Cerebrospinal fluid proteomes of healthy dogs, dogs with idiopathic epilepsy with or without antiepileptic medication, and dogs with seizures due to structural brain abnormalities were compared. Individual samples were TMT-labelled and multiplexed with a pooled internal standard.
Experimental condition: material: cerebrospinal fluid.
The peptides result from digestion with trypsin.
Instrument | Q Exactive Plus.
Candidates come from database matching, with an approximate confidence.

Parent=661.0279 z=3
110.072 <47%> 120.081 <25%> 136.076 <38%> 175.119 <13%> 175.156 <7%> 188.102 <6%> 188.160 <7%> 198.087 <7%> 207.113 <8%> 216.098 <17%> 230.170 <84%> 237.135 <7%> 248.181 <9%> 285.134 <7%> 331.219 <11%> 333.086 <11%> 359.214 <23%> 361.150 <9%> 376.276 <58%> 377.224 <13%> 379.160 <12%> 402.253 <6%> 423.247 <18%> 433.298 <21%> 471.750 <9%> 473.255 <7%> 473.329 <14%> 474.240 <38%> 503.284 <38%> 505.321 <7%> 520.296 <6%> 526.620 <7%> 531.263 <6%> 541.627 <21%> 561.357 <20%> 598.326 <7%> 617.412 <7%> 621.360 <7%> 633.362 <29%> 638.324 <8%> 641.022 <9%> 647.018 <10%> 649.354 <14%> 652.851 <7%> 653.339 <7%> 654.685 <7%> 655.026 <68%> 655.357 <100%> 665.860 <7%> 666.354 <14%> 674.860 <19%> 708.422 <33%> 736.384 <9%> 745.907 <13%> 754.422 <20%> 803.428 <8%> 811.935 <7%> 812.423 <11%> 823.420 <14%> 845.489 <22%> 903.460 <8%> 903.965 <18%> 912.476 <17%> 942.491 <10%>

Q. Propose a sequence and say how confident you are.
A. {"(+229.16)-EN(+0.98)GRVPRPPDC(+57.02)PK(+229.16)": "99%"}

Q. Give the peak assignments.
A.
ion	m/z
y1	376.276
y2	473.329
y3	633.362
y6	942.491
y6++	471.750
y8++	598.326
y11++	754.422
y11+++	503.284
y12++	811.935
y12+++	541.627
b1	359.214
b2	474.240
b3	531.263
b7++	520.296
b10++	674.860
y11-NH3++	745.907
y12-NH3++	803.428
b10-H2O++	665.860
b10-NH3++	666.354
a1	331.219
parent-H2O+++	655.026
parent-NH3+++	655.357
intact tag	230.170